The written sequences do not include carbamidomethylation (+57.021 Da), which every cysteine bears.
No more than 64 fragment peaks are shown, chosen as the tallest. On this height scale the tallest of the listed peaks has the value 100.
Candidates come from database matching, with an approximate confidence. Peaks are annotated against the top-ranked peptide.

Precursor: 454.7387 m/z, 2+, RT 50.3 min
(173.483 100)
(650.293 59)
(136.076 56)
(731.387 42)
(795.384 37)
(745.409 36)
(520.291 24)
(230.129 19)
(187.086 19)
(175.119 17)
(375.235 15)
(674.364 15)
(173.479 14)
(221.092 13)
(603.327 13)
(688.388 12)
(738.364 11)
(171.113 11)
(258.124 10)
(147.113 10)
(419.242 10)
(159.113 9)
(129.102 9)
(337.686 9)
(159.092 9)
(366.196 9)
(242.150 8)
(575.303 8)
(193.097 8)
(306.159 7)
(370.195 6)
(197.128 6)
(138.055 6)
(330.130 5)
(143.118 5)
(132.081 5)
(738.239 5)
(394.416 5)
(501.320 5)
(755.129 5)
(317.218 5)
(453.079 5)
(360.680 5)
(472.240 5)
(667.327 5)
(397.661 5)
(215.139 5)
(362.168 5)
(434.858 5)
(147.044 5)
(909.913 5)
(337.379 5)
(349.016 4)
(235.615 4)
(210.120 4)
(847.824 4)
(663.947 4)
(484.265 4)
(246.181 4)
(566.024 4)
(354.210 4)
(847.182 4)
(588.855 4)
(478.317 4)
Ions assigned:
  143.12 a2+
  171.11 b2+
  175.12 y1+
  242.15 b3+
  306.16 y2+
  360.68 y6-H2O++
  419.24 y3+
  520.29 y4+
  603.33 y5-CH4SO+
  650.29 y5-NH3+
  667.33 y5+
  674.36 y6-CH4SO+
  731.39 y7-CH4SO+
  738.36 y6+
  795.38 y7+
Candidate peptides:
#1 LGAM[+15.9949]TLMR (99%)
Mods: oxidation on M4; Molecular formula: C37H69N11O11S2; Calculated monoisotopic mass: 907.4619 Da; Intensity explained: 34%; Backbone bonds with an ion: 7 of 7; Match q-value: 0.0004; Protein: Arginine biosynthesis bifunctional protein ArgJ, chloroplastic (CHLRE_16g694850v5, A0A2K3CSB8); Position in protein: 398-405; Order taken from the database: none

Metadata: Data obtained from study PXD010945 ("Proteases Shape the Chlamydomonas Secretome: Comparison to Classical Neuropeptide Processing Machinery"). The biological source of the sample is Chlamydomonas reinhardtii. Conditions of this sample: material: soluble secretome of mating gametes; extract: SDS-PAGE gel slice, tryptic digest. Peptides were produced with trypsin as the protease. Acquisition details: instrument Orbitrap Fusion, fragmentation HCD.